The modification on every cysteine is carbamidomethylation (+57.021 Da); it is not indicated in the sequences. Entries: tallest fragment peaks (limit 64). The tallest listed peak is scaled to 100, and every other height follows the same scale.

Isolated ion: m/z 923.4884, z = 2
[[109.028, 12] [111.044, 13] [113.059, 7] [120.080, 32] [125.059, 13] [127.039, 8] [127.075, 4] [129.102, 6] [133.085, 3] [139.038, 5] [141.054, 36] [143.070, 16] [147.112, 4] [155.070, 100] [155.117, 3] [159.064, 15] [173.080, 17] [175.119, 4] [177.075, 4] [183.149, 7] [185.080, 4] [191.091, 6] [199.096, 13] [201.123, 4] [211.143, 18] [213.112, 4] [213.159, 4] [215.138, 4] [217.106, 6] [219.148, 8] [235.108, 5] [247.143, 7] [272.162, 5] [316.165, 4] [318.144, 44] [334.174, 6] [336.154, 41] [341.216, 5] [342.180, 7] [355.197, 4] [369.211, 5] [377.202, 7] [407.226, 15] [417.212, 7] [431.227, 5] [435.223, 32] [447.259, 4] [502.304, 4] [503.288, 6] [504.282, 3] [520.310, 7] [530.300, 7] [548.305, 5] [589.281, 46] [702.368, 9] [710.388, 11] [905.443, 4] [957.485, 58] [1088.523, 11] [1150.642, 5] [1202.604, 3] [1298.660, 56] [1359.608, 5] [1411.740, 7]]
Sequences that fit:
- TSFVLPLMPSALPDTEK 0.99
Bonds covered: 9 of 16
Species: Homo sapiens
Ion assignments: [(957.485, "y9"), (1298.660, "y12"), (589.281, "y5"), (318.144, "b3-H2O"), (336.154, "b3"), (120.080, "immonium F"), (435.223, "b4"), (211.143, "internal LP"), (407.226, "a4"), (1088.523, "y10"), (702.368, "y6"), (219.148, "internal FV-CO"), (417.212, "b4-H2O"), (530.300, "b5-H2O"), (183.149, "internal LP-CO"), (520.310, "a5"), (377.202, "y3"), (247.143, "internal FV"), (342.180, "internal PLM"), (1411.740, "y13"), (334.174, "internal SFV"), (129.102, "y1-H2O"), (548.305, "b5"), (369.211, "internal PSAL"), (235.108, "internal SF"), (272.162, "internal SAL"), (147.112, "y1"), (447.259, "internal SFVL"), (316.165, "internal SFV-H2O"), (213.159, "internal VL")]

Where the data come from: The sample analysed here came from Homo sapiens. The sample: material: ejaculated spermatozoa. Proteins were proteolysed with trypsin. Ion dissociation was performed by HCD.